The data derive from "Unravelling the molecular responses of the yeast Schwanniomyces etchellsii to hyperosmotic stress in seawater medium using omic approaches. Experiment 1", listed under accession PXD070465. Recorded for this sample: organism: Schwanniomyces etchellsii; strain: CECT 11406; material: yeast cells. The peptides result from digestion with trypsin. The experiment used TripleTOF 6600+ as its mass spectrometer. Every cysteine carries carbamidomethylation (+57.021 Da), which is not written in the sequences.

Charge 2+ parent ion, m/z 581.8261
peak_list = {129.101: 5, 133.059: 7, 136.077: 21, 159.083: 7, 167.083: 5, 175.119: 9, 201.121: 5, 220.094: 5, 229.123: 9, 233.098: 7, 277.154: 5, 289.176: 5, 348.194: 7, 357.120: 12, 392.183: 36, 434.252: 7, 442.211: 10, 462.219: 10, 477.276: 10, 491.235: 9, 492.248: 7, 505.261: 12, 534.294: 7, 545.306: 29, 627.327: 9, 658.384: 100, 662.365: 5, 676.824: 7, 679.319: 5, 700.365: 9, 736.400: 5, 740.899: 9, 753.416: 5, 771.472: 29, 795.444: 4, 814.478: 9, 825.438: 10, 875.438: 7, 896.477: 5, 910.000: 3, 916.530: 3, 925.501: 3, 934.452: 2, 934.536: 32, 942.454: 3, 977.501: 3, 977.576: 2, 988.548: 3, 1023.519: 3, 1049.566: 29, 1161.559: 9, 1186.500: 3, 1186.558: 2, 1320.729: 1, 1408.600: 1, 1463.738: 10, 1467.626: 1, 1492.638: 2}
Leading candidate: IDYILEQIR, probability 0.99
Modified residues: none | Calculated mass: 1161.6394 Da | Explained intensity: 55% | Cleavages seen: 7 of 8 | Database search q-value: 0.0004 | Precursor neutral mass: 1161.638 Da
Identified fragments:
ion	m/z
y1 +R	175.119
y4 +EQI	545.306
y5 +L	658.384
y6 +I	771.472
y7 +Y	934.536
y8 +D	1049.566
b3 +IDY	392.183
b4 +I	505.261
b7 +LEQ	875.438
b8 +I	988.548
y7-H2O	916.530
a2	201.121
internal-YI	277.154
imm. Y	136.077